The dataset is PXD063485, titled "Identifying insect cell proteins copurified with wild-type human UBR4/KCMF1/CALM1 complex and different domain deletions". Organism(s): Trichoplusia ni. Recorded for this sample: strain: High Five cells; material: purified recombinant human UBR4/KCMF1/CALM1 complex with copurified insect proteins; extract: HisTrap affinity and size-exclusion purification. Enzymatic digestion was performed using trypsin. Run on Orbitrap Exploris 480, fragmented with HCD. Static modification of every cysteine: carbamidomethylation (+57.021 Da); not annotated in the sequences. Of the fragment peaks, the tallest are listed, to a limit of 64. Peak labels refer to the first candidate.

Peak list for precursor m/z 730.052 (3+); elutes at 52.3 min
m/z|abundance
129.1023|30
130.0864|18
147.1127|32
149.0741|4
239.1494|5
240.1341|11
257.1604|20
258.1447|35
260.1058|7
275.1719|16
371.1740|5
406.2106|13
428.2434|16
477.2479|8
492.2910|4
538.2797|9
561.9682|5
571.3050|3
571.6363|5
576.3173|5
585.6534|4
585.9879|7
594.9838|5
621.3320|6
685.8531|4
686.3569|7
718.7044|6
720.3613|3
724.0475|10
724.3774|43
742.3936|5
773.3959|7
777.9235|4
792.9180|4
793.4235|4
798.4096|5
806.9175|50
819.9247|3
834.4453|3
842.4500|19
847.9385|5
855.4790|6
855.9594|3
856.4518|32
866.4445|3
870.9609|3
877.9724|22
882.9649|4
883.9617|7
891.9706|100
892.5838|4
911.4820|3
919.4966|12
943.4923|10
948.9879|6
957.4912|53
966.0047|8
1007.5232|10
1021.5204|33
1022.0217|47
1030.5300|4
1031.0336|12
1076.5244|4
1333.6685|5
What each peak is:
147.1127: y1 +K
275.1719: y2 +Q
406.2106: y3 +M
477.2479: y4 +A
576.3173: y5 +V
1076.5244: y9
1333.6685: y11 +KE
855.4790: b7
428.2434: b7++
492.2910: b8++ +K
621.3320: b10++ +EE
685.8531: b11++ +E
742.3936: b12++ +L
806.9175: b13++ +E
856.4518: b14++ +V
891.9706: b15++ +A
957.4912: b16++ +M
1021.5204: b17++ +Q
129.1023: y1-H2O
130.0864: y1-NH3
257.1604: y2-H2O
258.1447: y2-NH3
798.4096: b13-NH3++
847.9385: b14-NH3++
882.9649: b15-H2O++
724.0475: precursor-H2O+++
724.3774: precursor-NH3+++
260.1058: internal MQ
686.3569: b11++ M+1
1022.0217: b17++ M+1
Sequence: LSRQVRDKEEELEVAMQK
Estimated probability: 99%
Mods: none
Calculated mass: 2187.1318 Da
Explained intensity: 74%
Backbone bonds with an ion: 11 of 17
Source protein: non-specific serine/threonine protein kinase (LOC113507599, A0A7E5WZD4)
Position in protein: 638-655
Observed mass: 2187.134 Da
Order taken from the database: L1-D7